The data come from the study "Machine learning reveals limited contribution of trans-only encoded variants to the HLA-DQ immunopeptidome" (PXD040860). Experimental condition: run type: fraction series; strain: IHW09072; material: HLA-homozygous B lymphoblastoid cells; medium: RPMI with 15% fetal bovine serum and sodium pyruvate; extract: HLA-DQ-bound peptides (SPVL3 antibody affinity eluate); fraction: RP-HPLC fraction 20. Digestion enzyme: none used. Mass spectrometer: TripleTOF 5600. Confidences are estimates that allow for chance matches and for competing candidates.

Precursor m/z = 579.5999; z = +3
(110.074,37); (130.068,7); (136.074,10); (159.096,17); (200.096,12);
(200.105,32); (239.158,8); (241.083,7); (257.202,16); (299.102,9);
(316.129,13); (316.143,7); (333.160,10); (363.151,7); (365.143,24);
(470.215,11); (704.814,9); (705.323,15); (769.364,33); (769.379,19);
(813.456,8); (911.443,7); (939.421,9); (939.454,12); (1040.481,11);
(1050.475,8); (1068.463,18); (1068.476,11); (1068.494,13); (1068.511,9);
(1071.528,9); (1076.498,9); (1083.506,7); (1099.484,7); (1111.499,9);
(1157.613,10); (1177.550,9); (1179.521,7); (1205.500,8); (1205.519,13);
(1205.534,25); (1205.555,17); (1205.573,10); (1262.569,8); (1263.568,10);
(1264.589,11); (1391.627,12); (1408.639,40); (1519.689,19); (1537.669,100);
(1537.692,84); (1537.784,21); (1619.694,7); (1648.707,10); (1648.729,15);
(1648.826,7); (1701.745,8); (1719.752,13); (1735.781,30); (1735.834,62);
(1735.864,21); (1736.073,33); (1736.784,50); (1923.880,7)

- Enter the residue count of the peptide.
  The peptide is 14 residues long.

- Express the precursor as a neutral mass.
  The neutral mass is 1735.778 Da, from (m/z − 1.00728) × 3.

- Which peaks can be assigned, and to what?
  Imm-H: 110.074
Imm-Y: 136.074
b2: 200.105
y2-NH3: 316.129
y2: 333.160
y3: 470.215
y11++: 704.814
y12++: 769.364
a8: 911.443
b8: 939.421
a9: 1040.481
b9-H2O: 1050.475
b9: 1068.476
y8-H2O: 1083.506
y9: 1264.589
y11-NH3: 1391.627
y11: 1408.639
y12-H2O: 1519.689
y12: 1537.692
y13-NH3: 1648.707
precursor: 1736.784

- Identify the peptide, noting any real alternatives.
  AQEGSYFREAQHWQ [0.99]

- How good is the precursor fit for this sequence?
  Calculated m/z: 579.5974; error: +4.4 ppm.

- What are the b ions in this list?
  b2, b8 and b9.